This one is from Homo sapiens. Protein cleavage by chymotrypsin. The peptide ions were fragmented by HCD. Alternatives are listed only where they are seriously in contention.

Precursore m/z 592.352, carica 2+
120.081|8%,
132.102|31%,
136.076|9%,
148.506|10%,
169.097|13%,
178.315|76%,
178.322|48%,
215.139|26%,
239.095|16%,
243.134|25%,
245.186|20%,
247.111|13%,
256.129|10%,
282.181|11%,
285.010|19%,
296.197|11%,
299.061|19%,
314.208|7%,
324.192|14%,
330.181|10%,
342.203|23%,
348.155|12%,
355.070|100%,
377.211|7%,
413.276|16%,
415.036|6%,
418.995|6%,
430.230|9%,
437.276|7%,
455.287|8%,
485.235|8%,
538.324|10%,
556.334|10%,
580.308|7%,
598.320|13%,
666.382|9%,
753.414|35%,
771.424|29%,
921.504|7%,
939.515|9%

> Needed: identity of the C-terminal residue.
L/I = leucine or isoleucine.

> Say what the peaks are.
y(1) +L 132.102, y(2) +I 245.186, y(4) +PA 413.276, b(3) +DIL 342.203, b(4) +L 455.287, b(5) +T 556.334, b(7) +QS 771.424, b(9) +PA 939.515, b(3)-H2O 324.192, b(4)-H2O 437.276, b(5)-H2O 538.324, b(6)-H2O 666.382, b(7)-H2O 753.414, b(9)-H2O 921.504, a(3) 314.208, int SPA 256.129, int PAI 282.181, int LTQS 430.230

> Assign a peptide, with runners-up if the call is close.
DILLTQSPAIL 99%